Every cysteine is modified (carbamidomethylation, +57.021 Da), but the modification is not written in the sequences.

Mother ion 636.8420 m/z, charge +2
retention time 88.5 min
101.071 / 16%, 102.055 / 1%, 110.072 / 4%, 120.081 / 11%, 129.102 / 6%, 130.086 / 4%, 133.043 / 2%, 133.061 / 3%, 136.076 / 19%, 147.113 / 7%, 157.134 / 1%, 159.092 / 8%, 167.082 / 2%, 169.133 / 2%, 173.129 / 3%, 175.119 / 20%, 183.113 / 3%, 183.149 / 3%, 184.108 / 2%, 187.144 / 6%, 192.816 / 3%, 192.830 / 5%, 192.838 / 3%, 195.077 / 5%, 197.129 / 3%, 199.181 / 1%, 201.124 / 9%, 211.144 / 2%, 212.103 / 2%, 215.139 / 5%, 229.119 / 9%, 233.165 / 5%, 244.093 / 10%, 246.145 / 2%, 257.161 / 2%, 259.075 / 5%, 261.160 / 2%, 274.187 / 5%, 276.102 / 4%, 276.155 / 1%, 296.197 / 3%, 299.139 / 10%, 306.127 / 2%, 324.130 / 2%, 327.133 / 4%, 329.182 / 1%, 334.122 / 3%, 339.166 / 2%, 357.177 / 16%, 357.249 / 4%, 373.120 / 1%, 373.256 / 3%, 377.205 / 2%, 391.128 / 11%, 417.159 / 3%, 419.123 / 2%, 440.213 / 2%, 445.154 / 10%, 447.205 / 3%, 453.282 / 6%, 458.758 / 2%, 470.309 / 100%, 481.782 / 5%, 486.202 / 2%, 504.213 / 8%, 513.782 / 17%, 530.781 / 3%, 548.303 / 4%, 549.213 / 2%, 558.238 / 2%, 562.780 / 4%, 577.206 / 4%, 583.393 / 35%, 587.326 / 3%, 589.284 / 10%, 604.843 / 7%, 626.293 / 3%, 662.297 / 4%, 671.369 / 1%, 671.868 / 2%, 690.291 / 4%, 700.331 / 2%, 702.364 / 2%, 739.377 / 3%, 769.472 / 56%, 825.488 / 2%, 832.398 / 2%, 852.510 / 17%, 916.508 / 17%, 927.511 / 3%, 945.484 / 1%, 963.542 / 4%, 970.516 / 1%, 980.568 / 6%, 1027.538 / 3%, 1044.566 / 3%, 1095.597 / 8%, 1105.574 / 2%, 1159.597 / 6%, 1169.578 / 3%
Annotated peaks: 175.12 (y1), 274.19 (y2), 373.26 (y3), 470.31 (y4), 583.39 (y5), 769.47 (y6), 916.51 (y7), 458.76 (y7^2), 1044.57 (y8), 1159.60 (y9), 229.12 (b2), 357.18 (b3), 504.21 (b4), 690.29 (b5), 257.16 (y2-NH3), 453.28 (y4-NH3), 852.51 (y7-CH4SO), 980.57 (y8-CH4SO), 1027.54 (y8-NH3), 1095.60 (y9-CH4SO), 339.17 (b3-H2O), 440.21 (b4-CH4SO), 486.20 (b4-H2O), 626.29 (b5-CH4SO), 739.38 (b6-CH4SO), 201.12 (a2), 329.18 (a3), 662.30 (a5), 604.84 (p-CH4SO^2), 169.13 (internal PV-CO), 183.15 (internal LP-CO), 197.13 (internal PV), 211.14 (internal LP), 244.09 (internal DQ), 276.10 (internal QM(+15.99)), 296.20 (internal PVV), 306.13 (internal M(+15.99)W-CO), 334.12 (internal M(+15.99)W), 391.13 (internal DQM(+15.99)), 447.21 (internal M(+15.99)WL), 577.21 (internal DQM(+15.99)W), 101.07 (immonium Q), 159.09 (immonium W)
Proposed sequence: IDQM(+15.99)WLPVVR 99%
Modifications: oxidation on M4
Formula: C58H93N15O15S
Precursor error: -0.1 ppm
Intensity explained: 66%
Backbone bonds with an ion: 9 of 9

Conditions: The biological material was derived from Homo sapiens. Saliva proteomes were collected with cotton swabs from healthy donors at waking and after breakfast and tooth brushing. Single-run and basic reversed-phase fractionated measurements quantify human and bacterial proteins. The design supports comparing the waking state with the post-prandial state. The sample: material: saliva; clinical group: healthy; fraction: 1. Frag. method: HCD.